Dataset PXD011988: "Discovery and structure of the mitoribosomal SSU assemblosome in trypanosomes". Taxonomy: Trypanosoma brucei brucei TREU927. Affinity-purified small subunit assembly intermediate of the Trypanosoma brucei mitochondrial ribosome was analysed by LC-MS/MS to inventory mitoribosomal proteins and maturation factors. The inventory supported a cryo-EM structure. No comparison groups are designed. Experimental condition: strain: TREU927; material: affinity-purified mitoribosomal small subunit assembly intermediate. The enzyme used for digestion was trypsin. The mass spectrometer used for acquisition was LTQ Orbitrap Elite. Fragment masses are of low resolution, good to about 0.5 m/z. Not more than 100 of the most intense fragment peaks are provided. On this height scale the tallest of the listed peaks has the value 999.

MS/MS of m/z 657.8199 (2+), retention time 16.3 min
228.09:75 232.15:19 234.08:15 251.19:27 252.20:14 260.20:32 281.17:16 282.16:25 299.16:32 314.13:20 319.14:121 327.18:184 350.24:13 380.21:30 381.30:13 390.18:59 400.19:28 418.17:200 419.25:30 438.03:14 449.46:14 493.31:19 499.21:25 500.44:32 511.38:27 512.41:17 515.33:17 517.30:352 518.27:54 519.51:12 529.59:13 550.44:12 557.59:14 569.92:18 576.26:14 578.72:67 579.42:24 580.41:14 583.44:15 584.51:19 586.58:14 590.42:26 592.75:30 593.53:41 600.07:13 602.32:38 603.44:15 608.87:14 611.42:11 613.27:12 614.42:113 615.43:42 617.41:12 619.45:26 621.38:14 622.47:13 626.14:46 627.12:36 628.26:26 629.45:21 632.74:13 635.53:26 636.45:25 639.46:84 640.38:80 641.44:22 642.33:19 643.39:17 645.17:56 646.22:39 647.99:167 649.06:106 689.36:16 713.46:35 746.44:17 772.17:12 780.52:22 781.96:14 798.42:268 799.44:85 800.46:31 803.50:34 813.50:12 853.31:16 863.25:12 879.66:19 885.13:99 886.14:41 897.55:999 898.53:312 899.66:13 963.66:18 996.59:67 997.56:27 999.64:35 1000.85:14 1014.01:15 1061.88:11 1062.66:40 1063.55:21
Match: SAC[Carbamidomethyl]VPSPVPGTDK
How sure: very strong, 99%
Calculated monoisotopic mass: 1313.6286 Da
Precursor error: -2.5 ppm
Intensity explained: 53%
Protein: Uncharacterized protein (Tb03.48K5.770, Q582N7)
Protein's organism: Trypanosoma brucei
Order not fixed by the main ion series: A2-C3, P5-S6, P7-V8, P9-K13
Fragment annotation: b3 = 319.14, a4 = 390.18, b4-H2O = 400.19, b4 = 418.17, b4 isotope = 419.25, y5 = 517.30, y5 isotope = 518.27, b6 = 602.32, b6 isotope = 603.44, y12(2+) = 614.42, y7 = 713.46, b8 = 798.42, b8 isotope = 799.44, y9 = 897.55, y9 isotope = 898.53, y10 = 996.59, y10 isotope = 997.56